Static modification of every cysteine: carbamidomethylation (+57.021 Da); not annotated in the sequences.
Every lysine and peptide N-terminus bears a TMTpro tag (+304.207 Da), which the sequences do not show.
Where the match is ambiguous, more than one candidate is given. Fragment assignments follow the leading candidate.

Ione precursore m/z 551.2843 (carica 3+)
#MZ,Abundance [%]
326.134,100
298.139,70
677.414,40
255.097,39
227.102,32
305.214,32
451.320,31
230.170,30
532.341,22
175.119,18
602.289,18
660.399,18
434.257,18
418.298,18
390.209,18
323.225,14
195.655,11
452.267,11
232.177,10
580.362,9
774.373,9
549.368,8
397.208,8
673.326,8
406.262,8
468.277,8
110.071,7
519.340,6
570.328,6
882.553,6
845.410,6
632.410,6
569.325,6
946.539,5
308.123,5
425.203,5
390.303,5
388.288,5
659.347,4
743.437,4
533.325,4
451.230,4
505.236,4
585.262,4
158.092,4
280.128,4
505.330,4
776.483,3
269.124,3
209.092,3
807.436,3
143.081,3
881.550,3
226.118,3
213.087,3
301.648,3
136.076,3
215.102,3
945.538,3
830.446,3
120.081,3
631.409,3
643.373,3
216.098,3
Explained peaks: y1 +R at 175.119, y3 +SQ at 390.209, y4 +D at 505.236, y5 +P at 602.289, y5++ at 301.648, y6 +A at 673.326, y7 +T at 774.373, y8 +A at 845.410, b1 +I at 418.298, b2 +N at 532.341, b3 +Q at 660.399, b4 +M[+15.9949] at 807.436, y1-NH3 at 158.092, y5-NH3 at 585.262, b3-NH3 at 643.373, b4-CH4SO at 743.437, a1 at 390.303, a3 at 632.410, cleaved tag at 305.214
Possible peptides:
1. INQM[+15.9949]ATAPDSQR (confidence 99%)
Mods: oxidation on M4; Monoisotopic mass: 1650.8320 Da; Mass error: -0.6 ppm; Matched intensity: 27%; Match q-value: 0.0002; Protein match: Structural maintenance of chromosomes protein 3 (Smc3, Q9CW03); Protein positions: 144-155; Species: Mus musculus

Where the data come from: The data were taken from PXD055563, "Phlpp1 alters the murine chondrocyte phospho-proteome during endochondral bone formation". Sampled organism(s): Mus musculus. Sample details: material: chondrocytes; extract: total protein (unenriched); fraction: 09. Protease: trypsin. Run on Orbitrap Fusion Lumos.